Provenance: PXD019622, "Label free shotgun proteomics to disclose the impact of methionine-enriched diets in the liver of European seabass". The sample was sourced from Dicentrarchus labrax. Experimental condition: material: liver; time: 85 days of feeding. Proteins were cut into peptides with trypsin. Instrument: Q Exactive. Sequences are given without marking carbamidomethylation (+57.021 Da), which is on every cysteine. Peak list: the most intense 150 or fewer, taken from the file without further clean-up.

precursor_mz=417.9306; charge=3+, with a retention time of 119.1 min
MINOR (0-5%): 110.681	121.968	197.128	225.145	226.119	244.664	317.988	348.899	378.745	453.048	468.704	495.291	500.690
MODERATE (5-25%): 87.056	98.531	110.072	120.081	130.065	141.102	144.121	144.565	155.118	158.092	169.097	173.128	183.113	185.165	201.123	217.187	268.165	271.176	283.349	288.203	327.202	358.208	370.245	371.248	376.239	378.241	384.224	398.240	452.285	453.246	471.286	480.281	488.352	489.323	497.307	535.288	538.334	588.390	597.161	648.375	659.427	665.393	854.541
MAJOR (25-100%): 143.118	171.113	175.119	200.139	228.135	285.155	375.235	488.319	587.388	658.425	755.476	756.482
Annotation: 87.056 (Imm-N), 141.102 (internal PA-28), 143.118 (a_2), 144.121 (a_2+i), 158.092 (y_1-17), 169.097 (internal PA), 171.113 (b_2), 173.128 (internal IS-28), 175.119 (y_1), 183.113 (internal IS-18), 197.128 (internal VP), 200.139 (internal LN-28), 201.123 (internal IS), 228.135 (internal LN), 244.664 (y_4^2), 268.165 (internal VPA), 271.176 (y_2-17), 285.155 (b_3), 288.203 (y_2), 327.202 (internal NIV), 358.208 (y_3-17), 370.245 (a_4), 371.248 (a_4+i), 375.235 (y_3), 376.239 (y_3+i), 378.241 (y_7^2), 378.745 (y_7^2+i), 398.240 (b_4), 480.281 (b_5-17), 488.319 (y_4), 489.323 (y_4+i), 497.307 (b_5), 587.388 (y_5), 588.390 (y_5+i), 648.375 (b_7-17), 658.425 (y_6), 659.427 (y_6+i), 665.393 (b_7), 755.476 (y_7), 756.482 (y_7+i), 854.541 (y_8)
Match: GLNIVPAVISLR
Confidence: very high
Precursor mass error: -0.9 ppm
Matched intensity: 86%
Bond coverage: 10 of 11
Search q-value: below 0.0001
Organism: Dicentrarchus labrax
Neutral mass: 1250.770 Da